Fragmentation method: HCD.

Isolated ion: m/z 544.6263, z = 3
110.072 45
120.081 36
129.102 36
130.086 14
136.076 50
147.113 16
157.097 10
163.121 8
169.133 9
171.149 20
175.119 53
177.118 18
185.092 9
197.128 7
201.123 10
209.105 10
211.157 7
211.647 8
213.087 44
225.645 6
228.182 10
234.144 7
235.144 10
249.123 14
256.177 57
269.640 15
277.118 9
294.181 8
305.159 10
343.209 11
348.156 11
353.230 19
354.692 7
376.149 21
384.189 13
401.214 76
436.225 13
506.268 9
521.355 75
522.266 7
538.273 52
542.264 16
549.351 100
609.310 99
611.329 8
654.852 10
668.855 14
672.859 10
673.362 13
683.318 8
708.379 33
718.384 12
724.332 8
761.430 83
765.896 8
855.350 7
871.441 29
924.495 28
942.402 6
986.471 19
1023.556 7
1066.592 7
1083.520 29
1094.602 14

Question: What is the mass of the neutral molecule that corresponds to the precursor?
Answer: That works out to 1630.857 Da: (m/z − 1.00728) × 3.

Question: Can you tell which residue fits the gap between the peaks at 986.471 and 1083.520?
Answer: The spacing comes out at 97.049. That corresponds to proline (P), residue mass 97.053.

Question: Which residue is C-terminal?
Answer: Arginine, i.e. R.

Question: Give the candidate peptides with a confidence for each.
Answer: RVPPVPDYVAHPER (confidence 99%)

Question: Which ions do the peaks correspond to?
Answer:
  110.072 Imm-H
  120.081 b2-NH3 2+
  136.076 Imm-Y
  169.133 int VP-CO
  175.119 y1
  177.118 b3 2+
  185.092 int PD-CO
  197.128 int VP
  209.105 int AH
  213.087 int PD
  225.645 b4 2+
  228.182 a2
  256.177 b2
  269.640 y4 2+
  294.181 int VPP
  305.159 y5 2+
  353.230 b3
  354.692 y6 2+
  376.149 int PDY
  384.189 y3-NH3
  401.214 y3
  436.225 y7 2+
  521.355 a5
  538.273 y4
  542.264 y9 2+
  549.351 b5
  609.310 y5
  683.318 int PDYVAH
  708.379 y6
  761.430 b7
  871.441 y7
  924.495 b8
  986.471 y8
  1023.556 b9
  1083.520 y9
  1094.602 b10